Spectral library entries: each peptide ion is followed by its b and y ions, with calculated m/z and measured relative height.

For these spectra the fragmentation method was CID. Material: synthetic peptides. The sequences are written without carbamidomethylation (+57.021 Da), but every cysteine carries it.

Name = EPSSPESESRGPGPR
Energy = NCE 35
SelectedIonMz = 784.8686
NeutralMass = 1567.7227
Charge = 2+
         m/z            I   annotation
     363.704          2.0         y7++
     426.246          3.0           y4
     471.741          4.0         y9++
     483.267          7.0           y5
     584.789          5.0        y11++
     628.305          3.0        y12++
     671.821         19.0        y13++
     720.347        100.0        y14++
     726.401          8.0           y7
     843.337          2.0           b8
     942.475          5.0           y9
    1086.470          2.0          b10
$$$$

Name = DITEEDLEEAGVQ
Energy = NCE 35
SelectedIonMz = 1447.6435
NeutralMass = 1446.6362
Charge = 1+
         m/z            I   annotation
     588.251          1.0           b5
     632.289          1.0           y6
     703.278          2.0           b6
     745.373          1.0           y7
     816.362          5.0           b7
     945.405          9.0           b8
    1074.447         17.0           b9
    1145.484         36.0          b10
    1202.506         36.0          b11
    1219.532          1.0          y11
    1301.574        100.0          b12
$$$$

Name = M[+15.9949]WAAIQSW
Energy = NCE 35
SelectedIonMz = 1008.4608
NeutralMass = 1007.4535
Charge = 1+
         m/z            I   annotation
     334.122         11.0           b2
     405.159         23.0           b3
     420.188          7.0           y3
     476.196         51.0           b4
     533.272          6.0           y4
     589.280        100.0           b5
     604.309         15.0           y5
     675.346         16.0           y6
     717.339         52.0           b6
     804.371         64.0           b7
$$$$

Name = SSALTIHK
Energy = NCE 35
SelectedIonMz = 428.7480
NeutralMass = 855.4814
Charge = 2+
         m/z            I   annotation
     147.113         31.0           y1
     175.071         37.0           b2
     246.108         34.0           b3
     249.655         12.0         y4++
     284.172         12.0           y2
     306.197          4.0         y5++
     341.716         89.0         y6++
     355.695         12.0         b7++
     359.193         11.0           b4
     385.232         40.0         y7++
     397.256         27.0           y3
     460.240          8.0           b5
     498.303         75.0           y4
     573.324          2.0           b6
     611.388         59.0           y5
     682.425        100.0           y6
     710.383         39.0           b7
     769.457          3.0           y7
$$$$

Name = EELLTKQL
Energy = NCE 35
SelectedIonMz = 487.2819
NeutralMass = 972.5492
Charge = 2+
         m/z            I   annotation
     245.155          2.0         y4++
     259.092         13.0           b2
     260.160         37.0           y2
     301.697          2.0         y5++
     357.705          3.0         b6++
     358.239         30.0         y6++
     372.177         21.0           b3
     388.255        100.0           y3
     421.735         64.0         b7++
     586.308         12.0           b5
     602.387         43.0           y5
     714.403         33.0           b6
     715.471         36.0           y6
     842.462         25.0           b7
     844.514          2.0           y7
$$$$